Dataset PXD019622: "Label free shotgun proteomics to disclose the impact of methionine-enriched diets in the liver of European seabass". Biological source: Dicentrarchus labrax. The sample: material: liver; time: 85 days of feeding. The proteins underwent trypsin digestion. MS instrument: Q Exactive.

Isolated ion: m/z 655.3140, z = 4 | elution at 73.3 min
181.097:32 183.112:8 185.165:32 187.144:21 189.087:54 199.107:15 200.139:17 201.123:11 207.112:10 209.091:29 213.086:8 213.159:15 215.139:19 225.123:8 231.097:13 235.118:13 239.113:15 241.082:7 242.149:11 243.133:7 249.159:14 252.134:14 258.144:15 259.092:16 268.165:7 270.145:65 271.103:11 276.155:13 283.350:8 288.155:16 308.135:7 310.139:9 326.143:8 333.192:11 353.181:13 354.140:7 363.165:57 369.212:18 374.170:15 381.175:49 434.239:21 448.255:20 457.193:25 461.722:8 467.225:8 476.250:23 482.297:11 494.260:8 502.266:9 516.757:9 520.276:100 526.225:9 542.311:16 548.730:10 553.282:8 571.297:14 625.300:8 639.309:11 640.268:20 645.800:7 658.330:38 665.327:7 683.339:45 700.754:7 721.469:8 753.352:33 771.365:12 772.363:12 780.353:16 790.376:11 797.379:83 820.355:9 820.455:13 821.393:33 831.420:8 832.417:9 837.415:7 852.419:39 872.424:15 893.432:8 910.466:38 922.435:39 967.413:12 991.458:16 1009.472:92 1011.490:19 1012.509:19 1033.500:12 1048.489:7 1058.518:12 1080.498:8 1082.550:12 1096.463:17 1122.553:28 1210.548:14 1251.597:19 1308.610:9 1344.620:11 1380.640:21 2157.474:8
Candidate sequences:
#1 STVISEHTANPTEELSTYSHTWK [0.99]
Modified residues: none
Formula: C114H172N30O41
Calculated monoisotopic mass: 2617.2296 Da
Species: Dicentrarchus labrax
Neutral mass: 2617.227 Da
Peak labels:
189.087 → b2
270.145 → b3-H2O
288.155 → b3
308.135 → internal SHT-H2O
326.143 → internal SHT
333.192 → y2
354.140 → internal SEH
434.239 → y3
457.193 → internal PTEE
461.722 → y7++
467.225 → internal ISEH
553.282 → y4-H2O
571.297 → y4
658.330 → y5
821.393 → y6
837.415 → b8-H2O
922.435 → y7
991.458 → y8-H2O
1009.472 → y8
1122.553 → y9
1251.597 → y10
1380.640 → y11